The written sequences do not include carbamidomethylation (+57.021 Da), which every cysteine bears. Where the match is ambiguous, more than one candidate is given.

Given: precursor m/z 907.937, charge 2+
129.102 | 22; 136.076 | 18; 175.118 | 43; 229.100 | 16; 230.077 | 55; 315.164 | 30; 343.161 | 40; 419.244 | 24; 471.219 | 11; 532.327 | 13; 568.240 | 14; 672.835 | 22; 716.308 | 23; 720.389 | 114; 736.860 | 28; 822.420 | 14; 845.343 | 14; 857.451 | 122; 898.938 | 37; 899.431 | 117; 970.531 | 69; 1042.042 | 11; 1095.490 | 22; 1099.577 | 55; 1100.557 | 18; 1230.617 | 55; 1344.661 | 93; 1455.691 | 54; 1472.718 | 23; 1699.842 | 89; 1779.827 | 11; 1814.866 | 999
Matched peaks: {"175.118": "y1 +R", "419.244": "y3 +ML", "532.327": "y4 +I", "720.389": "y6 +GM", "857.451": "y7 +H", "970.531": "y8 +L", "1099.577": "y9 +E", "1230.617": "y10 +M", "1344.661": "y11 +N", "672.835": "y11²⁺", "1472.718": "y12 +Q", "736.860": "y12²⁺", "1699.842": "y15 +GGL", "230.077": "b3 +DGG", "343.161": "b4 +L", "471.219": "b5 +Q", "716.308": "b7 +NM", "845.343": "b8 +E", "1095.490": "b10 +LH", "1455.691": "y12-NH3", "568.240": "b6-NH3", "315.164": "a4", "898.938": "precursor-H2O²⁺", "899.431": "precursor-NH3²⁺", "1814.866": "precursor"}
Best match: DGGLQNMELHGMIMLR [0.99]
Molecular formula: C75H127N23O23S3
Intensity explained: 95%
Bond coverage: 12 of 15
Organism: Homo sapiens
Order not fixed by the main ion series: G11-M12, M14-L15

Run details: Sample organism: Homo sapiens. Digestion: trypsin. Acquisition was done on Q Exactive Plus. Charge deconvolution was applied to those fragments whose charge was readable.